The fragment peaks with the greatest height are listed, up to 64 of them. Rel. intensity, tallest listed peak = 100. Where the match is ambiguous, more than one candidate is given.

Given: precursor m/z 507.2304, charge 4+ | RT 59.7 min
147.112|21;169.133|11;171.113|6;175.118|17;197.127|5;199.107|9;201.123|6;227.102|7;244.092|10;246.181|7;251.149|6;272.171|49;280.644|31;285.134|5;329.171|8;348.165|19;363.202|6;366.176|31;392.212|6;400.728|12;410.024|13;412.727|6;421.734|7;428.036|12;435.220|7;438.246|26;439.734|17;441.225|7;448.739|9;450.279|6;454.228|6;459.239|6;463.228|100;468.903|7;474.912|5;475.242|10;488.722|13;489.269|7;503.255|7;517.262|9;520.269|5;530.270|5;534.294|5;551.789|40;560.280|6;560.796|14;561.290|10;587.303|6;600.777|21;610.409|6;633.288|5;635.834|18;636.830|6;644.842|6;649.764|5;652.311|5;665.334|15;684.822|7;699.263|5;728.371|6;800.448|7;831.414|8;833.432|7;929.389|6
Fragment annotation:
175.118  y1+
272.171  y2+
649.764  y10++
251.149  b2+
366.176  b3+
463.228  b4+
560.280  b5+
280.644  b5++
329.171  b6++
728.371  b7+
438.246  y4-H3PO4+
600.777  y10-H3PO4++
684.822  y12-H3PO4++
348.165  b3-H2O+
169.133  internal PV-CO
197.127  internal PV
244.092  internal QD
363.202  internal PPPA
Sequences that fit: {"HIDPPPAPVQDRS[+79.9663]PS[+79.9663]PR": 0.99}
Calculated monoisotopic mass: 2024.8871 Da; Bonds covered: 8 of 16; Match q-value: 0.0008; Measured neutral mass: 2024.892 Da; Residues the ladder does not order: H1-I2, P8-S15

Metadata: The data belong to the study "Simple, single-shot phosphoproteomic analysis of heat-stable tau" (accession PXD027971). Species listed for the study: Macaca mulatta and Rattus norvegicus. Sample conditions: material: dorsolateral prefrontal cortex; time: 25.3 years of age; age group: aged; extract: heat-stable fraction, TiO2 phosphopeptide enrichment. Protein cleavage by trypsin. Measurements were performed with Q Exactive as the instrument.